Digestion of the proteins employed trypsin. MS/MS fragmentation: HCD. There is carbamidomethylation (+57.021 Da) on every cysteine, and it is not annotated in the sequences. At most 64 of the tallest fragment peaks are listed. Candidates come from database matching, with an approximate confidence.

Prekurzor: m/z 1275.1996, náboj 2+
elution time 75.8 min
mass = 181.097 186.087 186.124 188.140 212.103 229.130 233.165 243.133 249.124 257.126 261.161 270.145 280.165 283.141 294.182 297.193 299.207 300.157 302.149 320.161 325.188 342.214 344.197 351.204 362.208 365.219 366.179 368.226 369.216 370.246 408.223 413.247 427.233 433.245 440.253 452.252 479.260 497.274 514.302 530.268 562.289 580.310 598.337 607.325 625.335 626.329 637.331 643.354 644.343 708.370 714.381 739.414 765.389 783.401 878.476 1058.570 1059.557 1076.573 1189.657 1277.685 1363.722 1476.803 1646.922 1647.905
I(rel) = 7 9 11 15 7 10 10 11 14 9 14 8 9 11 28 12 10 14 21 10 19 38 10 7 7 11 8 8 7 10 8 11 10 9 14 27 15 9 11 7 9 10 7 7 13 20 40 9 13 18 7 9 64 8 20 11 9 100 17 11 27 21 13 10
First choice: LGK[Carbamyl]ATFLEGIISSLPTLGAGQSAFK
Certainty: fairly confident
Modifications: carbamylation on K3
Molecular formula: C116H189N29O35
Calculated mass: 2548.3901 Da
Stretches of unproven order: L1-K3, F6-E8, G9-I10, P15-T16, F24-K25
Labelled peaks: 186.087: internal GQ | 229.130: internal GK[Carbamyl] | 233.165: internal FL-CO | 243.133: internal LE | 249.124: internal TF | 257.126: internal AGQ | 261.161: internal FL | 294.182: y2 | 300.157: internal LEG | 302.149: internal ATF-H2O | 320.161: internal ATF | 325.188: b3-NH3 | 342.214: b3 | 344.197: internal TFL-H2O | 362.208: internal TFL | 365.219: y3 | 369.216: internal PTLG | 413.247: b4 | 433.245: internal ATFL | 440.253: internal PTLGA | 452.252: y4 | 497.274: b5-NH3 | 514.302: b5 | 580.310: y5 | 637.331: y6 | 643.354: b6-H2O | 644.343: b6-NH3 | 708.370: y7 | 765.389: y8 | 878.476: y9 | 1058.570: y11-H2O | 1059.557: y11-NH3 | 1076.573: y11 | 1189.657: y12 | 1363.722: y14 | 1476.803: y15 | 1646.922: y17